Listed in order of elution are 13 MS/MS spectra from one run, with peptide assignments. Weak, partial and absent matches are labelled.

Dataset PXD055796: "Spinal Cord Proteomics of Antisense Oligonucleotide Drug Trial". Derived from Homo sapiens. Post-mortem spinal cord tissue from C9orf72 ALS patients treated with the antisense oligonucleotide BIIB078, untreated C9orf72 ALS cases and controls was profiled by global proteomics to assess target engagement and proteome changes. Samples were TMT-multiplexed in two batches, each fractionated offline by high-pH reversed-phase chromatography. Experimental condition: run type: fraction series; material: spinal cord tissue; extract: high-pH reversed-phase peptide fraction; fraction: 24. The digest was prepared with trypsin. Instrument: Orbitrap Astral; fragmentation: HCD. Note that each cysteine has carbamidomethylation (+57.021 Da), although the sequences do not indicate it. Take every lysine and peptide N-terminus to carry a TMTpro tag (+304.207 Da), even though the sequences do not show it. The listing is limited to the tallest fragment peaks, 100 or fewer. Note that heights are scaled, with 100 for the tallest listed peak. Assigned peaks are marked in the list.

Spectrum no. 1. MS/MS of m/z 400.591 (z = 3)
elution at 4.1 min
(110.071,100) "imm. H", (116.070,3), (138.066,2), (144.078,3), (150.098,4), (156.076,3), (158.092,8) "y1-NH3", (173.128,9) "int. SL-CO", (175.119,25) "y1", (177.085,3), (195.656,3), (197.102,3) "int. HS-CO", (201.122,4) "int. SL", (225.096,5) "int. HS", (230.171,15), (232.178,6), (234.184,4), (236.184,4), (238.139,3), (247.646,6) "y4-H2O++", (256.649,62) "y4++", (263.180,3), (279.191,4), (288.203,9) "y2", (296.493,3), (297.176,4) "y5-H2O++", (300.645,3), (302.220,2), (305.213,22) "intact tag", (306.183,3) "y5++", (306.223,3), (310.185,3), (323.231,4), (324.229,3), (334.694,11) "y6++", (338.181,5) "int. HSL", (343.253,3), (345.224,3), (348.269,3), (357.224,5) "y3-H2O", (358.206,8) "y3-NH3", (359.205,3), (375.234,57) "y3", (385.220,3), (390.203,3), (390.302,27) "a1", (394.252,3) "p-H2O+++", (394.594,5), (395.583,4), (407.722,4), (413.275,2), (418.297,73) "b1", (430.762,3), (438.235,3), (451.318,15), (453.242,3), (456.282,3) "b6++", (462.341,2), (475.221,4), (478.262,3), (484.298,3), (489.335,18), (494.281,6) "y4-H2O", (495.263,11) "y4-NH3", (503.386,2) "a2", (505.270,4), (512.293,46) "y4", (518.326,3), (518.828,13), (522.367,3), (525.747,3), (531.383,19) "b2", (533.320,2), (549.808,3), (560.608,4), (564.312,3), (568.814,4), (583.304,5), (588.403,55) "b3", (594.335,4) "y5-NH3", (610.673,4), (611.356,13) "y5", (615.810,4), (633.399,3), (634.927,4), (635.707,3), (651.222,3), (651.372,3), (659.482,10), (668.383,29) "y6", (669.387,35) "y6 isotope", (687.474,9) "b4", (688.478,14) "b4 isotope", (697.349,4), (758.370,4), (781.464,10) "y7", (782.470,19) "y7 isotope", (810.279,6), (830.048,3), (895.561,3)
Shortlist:
* LLGVHSLR as its M+1 isotope, near certain
Protein match: Phosphatidylinositol 4-phosphate 5-kinase-like protein 1 (PIP5KL1, Q5T9C9)
Protein positions: 185-192
Order taken from the database: none

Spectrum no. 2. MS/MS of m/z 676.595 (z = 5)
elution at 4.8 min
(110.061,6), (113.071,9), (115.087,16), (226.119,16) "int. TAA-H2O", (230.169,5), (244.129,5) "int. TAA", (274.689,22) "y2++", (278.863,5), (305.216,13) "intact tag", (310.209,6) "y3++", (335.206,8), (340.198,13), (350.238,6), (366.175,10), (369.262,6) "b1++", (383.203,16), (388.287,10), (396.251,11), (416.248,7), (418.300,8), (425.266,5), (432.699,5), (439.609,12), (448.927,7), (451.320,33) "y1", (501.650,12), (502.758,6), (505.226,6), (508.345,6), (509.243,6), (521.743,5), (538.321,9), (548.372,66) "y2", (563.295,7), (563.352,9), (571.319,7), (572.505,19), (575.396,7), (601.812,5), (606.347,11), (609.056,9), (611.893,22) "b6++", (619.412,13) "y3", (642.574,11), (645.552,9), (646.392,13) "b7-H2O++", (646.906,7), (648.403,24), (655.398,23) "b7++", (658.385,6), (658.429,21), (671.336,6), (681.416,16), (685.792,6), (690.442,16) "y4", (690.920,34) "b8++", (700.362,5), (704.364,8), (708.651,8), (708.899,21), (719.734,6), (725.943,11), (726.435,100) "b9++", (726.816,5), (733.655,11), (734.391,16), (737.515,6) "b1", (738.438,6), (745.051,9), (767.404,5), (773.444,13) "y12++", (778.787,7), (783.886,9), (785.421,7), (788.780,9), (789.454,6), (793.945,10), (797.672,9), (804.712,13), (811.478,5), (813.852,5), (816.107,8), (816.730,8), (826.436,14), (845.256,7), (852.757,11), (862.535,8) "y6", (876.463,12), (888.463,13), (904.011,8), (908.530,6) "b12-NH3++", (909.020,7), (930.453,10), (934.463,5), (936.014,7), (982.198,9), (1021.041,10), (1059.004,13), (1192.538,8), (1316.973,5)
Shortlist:
* KPLTSSSAAPQRPISTQ[Deamidated]RTAAAPK as its M+1 isotope, likely
* KPLTSSSAAPQ[Deamidated]RPISTQRTAAAPK as its M+1 isotope, long shot
* KPLTSSSAAPQRPISTQRTAAAPK as its M+2 isotope, long shot
The extra dalton could be deamidation or an isotope peak.
Protein match: Microtubule-associated protein RP/EB family member 1 (MAPRE1, Q15691)
Protein positions: 151-174

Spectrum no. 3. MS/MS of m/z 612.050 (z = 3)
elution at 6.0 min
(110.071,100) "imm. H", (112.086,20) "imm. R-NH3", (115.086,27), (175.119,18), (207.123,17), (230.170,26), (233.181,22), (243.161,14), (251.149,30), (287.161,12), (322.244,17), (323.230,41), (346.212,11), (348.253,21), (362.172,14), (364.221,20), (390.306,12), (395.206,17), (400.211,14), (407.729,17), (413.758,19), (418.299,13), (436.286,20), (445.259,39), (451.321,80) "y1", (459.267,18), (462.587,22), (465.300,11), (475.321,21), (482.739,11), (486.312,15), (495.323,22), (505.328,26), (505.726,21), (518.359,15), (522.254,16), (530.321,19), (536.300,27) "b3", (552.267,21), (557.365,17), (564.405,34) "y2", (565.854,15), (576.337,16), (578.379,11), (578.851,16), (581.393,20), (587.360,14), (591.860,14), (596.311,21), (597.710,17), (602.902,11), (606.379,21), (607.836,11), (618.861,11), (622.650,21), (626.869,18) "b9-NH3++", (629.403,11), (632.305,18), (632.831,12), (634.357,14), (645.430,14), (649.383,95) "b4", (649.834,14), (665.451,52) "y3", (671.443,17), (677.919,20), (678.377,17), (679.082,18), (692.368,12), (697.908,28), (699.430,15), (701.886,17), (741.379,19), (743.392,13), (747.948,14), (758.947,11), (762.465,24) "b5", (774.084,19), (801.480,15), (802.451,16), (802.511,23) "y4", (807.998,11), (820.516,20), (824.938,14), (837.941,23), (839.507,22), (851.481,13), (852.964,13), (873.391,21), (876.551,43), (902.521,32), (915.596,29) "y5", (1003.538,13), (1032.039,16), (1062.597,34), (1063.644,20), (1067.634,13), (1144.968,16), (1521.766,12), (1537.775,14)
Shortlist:
* SSGIIRLHTIK as its M+1 isotope, very likely
Protein match: Tight junction protein 1 (TJP1, Q07157)
Protein positions: 685-695
Order taken from the database: S1-G3

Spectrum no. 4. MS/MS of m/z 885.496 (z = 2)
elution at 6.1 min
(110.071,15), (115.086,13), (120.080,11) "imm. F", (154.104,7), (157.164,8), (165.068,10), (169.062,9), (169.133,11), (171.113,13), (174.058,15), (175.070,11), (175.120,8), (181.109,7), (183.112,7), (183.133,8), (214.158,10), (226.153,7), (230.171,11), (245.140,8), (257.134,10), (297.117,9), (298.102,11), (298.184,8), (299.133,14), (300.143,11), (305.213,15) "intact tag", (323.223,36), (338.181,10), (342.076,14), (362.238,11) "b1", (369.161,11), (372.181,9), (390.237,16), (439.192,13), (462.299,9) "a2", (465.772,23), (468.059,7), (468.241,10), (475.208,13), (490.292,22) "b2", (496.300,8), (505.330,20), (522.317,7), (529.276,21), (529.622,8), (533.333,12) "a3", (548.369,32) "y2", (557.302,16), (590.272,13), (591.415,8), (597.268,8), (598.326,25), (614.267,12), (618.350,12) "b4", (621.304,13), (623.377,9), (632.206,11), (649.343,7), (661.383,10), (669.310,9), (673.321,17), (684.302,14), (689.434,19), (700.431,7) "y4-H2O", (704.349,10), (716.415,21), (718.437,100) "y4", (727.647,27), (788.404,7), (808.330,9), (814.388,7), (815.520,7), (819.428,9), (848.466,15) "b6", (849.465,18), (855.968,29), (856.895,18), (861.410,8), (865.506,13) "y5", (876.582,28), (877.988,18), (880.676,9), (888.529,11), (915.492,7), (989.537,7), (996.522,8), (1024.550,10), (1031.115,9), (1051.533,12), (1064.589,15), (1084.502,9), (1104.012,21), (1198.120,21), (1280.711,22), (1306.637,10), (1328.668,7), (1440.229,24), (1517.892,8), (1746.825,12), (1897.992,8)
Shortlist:
* GQAGVMGFP[Oxidation]GPK, likely

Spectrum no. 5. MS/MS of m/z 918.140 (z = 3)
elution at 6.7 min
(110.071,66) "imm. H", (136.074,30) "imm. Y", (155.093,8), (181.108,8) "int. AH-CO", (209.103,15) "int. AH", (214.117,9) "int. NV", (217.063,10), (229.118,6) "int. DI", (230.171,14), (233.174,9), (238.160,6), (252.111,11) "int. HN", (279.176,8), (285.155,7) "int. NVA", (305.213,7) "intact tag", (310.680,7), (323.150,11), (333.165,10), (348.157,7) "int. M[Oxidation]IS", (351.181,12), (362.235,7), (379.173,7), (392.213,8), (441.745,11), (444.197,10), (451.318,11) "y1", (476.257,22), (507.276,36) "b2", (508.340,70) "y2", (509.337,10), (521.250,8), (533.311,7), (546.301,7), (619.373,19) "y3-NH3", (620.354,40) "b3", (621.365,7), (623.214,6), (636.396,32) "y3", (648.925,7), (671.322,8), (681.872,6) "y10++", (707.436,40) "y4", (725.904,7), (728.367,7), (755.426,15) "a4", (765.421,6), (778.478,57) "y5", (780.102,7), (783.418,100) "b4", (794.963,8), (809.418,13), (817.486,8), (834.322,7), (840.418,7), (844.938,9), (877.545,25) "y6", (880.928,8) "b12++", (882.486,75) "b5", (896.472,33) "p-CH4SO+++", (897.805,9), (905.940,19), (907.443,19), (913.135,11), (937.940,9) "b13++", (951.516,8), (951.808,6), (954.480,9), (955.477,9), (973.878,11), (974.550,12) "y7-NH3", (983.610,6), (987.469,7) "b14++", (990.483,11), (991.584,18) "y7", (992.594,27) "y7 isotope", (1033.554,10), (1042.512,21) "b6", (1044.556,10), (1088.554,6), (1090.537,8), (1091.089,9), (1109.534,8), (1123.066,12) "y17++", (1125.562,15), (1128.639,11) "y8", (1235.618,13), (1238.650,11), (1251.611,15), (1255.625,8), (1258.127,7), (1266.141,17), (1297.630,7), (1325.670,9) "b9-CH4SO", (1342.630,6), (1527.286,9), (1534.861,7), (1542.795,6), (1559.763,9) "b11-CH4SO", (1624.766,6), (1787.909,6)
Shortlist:
* SDIYVCM[Oxidation]ISYAHNVAAQGK as its M+1 isotope, near certain
Protein match: Rab GDP dissociation inhibitor alpha (GDI1, P31150)
Protein positions: 330-348
Order taken from the database: S1-D2, M7-S9, Y10-A11

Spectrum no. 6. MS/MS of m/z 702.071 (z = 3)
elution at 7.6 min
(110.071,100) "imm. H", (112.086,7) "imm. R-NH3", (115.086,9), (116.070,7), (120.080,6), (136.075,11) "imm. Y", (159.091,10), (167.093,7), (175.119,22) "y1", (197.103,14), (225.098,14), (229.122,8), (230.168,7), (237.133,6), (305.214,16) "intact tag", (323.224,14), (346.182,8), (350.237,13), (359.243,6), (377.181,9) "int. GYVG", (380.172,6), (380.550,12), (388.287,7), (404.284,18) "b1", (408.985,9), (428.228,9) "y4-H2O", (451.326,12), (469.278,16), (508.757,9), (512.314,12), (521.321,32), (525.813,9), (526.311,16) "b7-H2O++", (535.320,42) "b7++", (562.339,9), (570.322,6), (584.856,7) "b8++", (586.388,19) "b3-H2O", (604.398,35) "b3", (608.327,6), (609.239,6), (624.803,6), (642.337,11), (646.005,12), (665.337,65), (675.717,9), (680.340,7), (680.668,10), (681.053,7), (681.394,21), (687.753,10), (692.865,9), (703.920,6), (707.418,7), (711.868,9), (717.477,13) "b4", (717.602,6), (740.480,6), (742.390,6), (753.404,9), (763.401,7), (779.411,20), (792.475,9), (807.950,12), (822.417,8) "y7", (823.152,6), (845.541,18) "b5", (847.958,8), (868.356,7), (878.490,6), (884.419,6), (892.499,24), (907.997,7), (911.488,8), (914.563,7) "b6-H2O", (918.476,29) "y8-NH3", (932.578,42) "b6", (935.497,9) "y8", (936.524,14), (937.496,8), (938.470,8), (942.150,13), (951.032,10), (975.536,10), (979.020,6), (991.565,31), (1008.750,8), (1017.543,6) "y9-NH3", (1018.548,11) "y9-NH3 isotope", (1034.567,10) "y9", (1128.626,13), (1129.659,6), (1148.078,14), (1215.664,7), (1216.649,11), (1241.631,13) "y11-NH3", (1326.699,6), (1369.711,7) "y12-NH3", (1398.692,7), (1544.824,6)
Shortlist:
* VLSIQSHVIRGYVGN[Deamidated]R as its M+1 isotope, very likely
Protein match: Pyridoxal kinase (PDXK, O00764)
Protein positions: 7-22
Order taken from the database: L2-S3, R10-N15

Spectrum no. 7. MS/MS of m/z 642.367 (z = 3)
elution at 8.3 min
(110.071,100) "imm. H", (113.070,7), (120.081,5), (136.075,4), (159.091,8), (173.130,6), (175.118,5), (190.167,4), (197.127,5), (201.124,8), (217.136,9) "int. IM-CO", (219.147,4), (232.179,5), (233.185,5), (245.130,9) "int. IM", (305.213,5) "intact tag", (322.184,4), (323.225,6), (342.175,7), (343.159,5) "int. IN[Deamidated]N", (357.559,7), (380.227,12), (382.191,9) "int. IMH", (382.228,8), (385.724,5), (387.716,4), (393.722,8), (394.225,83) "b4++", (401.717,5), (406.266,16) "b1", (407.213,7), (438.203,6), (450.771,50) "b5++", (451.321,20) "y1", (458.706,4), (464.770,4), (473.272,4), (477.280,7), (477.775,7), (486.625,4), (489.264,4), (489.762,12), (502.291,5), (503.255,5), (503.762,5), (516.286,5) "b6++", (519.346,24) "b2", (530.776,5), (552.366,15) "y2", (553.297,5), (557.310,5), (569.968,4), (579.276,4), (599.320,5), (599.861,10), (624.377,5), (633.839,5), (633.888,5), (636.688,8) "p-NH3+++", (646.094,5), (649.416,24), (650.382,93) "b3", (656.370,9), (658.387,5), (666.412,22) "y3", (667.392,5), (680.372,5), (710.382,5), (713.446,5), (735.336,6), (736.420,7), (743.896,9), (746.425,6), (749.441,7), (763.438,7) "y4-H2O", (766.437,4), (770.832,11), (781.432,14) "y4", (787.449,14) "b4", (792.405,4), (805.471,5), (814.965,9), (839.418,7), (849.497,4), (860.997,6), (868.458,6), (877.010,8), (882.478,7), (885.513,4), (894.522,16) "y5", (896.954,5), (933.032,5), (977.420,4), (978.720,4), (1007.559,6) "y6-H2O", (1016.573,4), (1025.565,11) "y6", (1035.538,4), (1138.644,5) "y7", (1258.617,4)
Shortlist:
* TIMHLMIN[Deamidated]NTK, likely
* TIMHLMINN[Deamidated]TK, long shot
The site of the modification is ambiguous.

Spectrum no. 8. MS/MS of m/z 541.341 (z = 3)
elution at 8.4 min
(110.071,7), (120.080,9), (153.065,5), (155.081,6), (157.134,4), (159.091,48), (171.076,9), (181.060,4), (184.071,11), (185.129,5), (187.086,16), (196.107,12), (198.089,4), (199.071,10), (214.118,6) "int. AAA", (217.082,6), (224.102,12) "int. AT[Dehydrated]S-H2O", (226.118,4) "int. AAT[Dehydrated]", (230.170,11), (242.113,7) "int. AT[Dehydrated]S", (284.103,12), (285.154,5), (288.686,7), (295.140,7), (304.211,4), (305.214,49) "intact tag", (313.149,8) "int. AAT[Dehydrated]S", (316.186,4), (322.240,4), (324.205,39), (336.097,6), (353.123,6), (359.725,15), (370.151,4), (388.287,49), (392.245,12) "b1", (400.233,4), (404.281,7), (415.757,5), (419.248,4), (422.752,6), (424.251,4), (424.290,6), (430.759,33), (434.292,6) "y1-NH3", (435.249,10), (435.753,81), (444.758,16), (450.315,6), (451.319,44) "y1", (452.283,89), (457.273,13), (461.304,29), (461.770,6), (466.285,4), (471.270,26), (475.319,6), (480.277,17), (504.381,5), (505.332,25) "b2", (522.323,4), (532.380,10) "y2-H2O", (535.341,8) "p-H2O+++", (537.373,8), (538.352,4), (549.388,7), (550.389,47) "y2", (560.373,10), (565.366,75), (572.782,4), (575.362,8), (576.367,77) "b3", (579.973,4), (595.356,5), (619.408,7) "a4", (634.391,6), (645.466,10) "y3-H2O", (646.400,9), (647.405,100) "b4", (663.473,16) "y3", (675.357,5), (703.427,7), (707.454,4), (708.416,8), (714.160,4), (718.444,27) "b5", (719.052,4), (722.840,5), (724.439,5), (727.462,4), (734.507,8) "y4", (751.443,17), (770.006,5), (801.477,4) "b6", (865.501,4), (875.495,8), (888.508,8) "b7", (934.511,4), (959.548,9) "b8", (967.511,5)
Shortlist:
* SIAAAT[Dehydrated]SALVK, toss-up
* SIAAATS[Dehydrated]ALVK, long shot
The site of the modification is ambiguous.

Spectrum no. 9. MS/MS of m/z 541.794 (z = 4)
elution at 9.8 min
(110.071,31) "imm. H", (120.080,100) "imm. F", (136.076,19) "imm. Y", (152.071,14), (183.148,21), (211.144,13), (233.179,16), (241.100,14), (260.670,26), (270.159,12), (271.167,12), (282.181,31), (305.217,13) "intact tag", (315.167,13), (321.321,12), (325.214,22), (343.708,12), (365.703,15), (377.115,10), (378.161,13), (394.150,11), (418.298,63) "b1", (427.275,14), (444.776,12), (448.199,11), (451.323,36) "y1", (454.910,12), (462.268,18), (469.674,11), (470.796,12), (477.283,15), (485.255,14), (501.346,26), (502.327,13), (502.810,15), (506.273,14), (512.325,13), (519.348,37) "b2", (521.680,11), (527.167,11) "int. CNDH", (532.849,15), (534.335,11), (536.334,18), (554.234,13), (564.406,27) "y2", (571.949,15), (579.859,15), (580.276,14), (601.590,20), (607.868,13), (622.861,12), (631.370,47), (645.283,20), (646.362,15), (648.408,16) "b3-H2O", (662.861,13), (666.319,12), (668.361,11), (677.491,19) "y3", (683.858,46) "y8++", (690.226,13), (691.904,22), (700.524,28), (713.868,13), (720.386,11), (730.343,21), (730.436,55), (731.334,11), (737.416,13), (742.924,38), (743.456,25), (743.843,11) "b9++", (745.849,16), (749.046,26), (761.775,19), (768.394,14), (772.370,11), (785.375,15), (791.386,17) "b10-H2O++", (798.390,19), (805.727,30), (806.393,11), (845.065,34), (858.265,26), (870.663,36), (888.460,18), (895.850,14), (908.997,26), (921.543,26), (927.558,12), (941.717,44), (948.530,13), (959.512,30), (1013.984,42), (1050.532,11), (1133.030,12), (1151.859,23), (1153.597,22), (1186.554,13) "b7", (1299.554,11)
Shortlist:
* ITFMCNDHYILK as its M+1 isotope, near certain
Protein match: C4b-binding protein beta chain (C4BPB, P20851)
Protein positions: 103-114
Order taken from the database: F3-M4, C5-D7, H8-Y9

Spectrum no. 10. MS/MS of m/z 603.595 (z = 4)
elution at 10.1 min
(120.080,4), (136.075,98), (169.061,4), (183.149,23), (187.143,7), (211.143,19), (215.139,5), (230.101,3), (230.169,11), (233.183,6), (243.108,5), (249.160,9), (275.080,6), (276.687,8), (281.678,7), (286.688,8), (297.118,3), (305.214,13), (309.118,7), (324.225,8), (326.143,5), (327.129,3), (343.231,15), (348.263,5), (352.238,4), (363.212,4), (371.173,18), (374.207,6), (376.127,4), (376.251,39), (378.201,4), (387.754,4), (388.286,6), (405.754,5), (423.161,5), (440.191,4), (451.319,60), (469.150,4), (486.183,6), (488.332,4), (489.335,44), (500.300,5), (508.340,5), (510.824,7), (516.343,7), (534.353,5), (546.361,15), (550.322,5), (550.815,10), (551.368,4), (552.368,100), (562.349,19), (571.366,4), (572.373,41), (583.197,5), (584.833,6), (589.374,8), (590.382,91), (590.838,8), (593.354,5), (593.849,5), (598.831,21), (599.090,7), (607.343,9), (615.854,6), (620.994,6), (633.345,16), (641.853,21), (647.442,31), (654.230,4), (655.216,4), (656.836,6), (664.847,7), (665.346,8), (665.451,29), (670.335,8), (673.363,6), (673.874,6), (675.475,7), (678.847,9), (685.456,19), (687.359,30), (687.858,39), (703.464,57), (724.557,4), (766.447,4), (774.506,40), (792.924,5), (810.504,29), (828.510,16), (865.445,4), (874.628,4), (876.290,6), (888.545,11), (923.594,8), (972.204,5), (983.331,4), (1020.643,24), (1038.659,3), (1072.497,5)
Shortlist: unassigned

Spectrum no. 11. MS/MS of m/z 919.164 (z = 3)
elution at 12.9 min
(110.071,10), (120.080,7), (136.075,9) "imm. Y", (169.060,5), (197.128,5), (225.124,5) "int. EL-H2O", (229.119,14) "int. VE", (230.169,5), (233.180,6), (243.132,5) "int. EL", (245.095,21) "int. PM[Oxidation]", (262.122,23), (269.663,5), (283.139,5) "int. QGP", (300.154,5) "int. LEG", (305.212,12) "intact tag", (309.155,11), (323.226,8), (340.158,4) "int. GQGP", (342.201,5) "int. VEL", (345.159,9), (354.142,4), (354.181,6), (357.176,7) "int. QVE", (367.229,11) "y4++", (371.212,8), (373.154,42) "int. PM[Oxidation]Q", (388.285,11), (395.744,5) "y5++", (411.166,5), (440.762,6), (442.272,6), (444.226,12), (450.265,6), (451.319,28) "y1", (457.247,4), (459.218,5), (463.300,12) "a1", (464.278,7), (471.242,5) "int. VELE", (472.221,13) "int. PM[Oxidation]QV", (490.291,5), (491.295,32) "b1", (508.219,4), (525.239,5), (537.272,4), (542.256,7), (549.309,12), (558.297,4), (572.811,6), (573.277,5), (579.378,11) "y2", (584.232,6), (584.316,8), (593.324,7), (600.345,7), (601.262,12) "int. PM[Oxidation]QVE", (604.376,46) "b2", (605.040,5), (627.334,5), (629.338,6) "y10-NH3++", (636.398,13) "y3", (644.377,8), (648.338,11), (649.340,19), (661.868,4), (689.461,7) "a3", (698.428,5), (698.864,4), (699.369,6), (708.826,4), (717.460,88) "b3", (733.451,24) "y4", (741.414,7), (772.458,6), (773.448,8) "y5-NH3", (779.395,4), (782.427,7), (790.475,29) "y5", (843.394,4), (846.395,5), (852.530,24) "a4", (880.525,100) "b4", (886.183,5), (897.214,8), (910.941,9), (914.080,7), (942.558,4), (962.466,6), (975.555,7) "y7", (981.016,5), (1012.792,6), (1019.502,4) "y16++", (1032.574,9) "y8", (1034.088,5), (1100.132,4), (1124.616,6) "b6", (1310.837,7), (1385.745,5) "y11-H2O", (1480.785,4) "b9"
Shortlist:
* WLLYPM[Oxidation]QVELEGGQGPGQK as its M+1 isotope, very likely
* WLLYP[Oxidation]MQVELEGGQGPGQK as its M+1 isotope, long shot
The site of the modification is ambiguous.
Protein match: Integrin alpha-7 (ITGA7, Q13683)
Protein positions: 918-936
Order taken from the database: P5-M6, Q7-E9, L10-E11, G13-Q14

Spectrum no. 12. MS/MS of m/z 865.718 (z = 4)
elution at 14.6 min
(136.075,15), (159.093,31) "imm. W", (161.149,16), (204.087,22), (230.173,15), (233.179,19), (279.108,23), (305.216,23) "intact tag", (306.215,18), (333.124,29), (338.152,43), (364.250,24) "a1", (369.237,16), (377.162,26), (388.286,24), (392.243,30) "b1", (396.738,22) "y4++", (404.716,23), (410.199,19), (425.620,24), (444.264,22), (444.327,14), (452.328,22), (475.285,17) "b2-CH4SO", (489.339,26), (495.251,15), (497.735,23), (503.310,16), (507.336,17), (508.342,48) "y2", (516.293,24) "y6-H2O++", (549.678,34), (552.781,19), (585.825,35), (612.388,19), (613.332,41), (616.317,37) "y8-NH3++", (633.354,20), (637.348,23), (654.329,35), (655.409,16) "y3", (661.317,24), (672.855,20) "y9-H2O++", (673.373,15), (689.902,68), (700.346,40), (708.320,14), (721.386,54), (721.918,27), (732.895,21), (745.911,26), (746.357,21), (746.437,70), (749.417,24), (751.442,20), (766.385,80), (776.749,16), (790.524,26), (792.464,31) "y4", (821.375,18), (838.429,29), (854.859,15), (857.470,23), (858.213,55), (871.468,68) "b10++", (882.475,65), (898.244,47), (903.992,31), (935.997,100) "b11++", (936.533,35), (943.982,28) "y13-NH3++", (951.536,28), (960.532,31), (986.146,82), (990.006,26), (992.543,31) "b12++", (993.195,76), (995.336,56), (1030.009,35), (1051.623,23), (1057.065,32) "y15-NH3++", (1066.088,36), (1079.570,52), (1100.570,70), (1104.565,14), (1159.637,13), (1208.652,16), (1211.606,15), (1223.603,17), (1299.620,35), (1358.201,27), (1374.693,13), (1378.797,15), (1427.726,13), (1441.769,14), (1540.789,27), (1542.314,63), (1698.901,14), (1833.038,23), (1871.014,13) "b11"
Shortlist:
* SM[Oxidation]GGKEDLIWELLNQAQEHFGK as its M+1 isotope, toss-up

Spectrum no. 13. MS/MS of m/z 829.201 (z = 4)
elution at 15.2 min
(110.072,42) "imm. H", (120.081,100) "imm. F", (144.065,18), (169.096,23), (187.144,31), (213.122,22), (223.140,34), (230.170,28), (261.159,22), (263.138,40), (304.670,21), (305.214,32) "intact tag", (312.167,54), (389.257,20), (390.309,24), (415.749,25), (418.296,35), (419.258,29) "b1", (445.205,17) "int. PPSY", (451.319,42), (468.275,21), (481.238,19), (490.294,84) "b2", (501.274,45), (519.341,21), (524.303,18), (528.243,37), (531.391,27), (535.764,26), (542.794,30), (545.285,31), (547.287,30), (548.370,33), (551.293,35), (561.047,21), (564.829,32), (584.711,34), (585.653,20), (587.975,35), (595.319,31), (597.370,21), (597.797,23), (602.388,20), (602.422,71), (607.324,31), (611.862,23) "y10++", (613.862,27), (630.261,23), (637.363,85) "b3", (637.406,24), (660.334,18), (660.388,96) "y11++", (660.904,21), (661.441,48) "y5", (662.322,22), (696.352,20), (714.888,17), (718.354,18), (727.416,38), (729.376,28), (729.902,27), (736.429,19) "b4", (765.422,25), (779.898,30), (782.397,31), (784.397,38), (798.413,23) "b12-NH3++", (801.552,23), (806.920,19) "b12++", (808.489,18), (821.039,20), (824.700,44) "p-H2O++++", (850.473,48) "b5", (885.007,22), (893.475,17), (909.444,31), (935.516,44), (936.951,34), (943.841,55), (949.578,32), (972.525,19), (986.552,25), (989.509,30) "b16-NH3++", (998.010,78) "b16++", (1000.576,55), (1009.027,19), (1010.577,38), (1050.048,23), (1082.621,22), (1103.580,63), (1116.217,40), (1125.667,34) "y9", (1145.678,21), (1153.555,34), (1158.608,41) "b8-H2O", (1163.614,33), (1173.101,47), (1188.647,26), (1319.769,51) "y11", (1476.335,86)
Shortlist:
* NAFVNQPTADLHPN[Deamidated]GLPPSYTIILLFR, very likely
Protein match: Collagen alpha-1(XII) chain (COL12A1, Q99715)
Protein positions: 2558-2584
Order taken from the database: Q6-H12, P13-L16, S19-I22, I23-R27